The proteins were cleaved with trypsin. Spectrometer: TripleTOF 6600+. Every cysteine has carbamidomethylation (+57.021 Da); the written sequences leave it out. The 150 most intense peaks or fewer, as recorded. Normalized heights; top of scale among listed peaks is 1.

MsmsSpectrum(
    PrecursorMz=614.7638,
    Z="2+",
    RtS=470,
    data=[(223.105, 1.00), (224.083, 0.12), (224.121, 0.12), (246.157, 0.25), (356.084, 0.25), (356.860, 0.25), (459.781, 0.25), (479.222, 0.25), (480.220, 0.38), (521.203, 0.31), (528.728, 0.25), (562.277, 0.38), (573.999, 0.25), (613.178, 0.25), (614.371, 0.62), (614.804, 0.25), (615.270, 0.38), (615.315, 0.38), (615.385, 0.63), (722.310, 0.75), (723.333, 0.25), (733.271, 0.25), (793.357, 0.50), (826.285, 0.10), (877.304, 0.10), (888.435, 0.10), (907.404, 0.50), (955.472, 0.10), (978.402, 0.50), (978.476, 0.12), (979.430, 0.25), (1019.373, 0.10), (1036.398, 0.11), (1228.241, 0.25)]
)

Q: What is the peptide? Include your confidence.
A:
1. SYANACGCVAR | 0.99

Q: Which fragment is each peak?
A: 223.11 [a2] | 246.16 [y2] | 562.28 [y5] | 722.31 [y6] | 793.36 [y7] | 907.40 [y8] | 1036.40 [b10-H2O]

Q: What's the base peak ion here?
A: At m/z 223.105: a2, corresponding to the first 2 residues (SY), charge 1+, minus CO.

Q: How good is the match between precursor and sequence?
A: The error is +0.5 ppm relative to the theoretical m/z of 614.7635.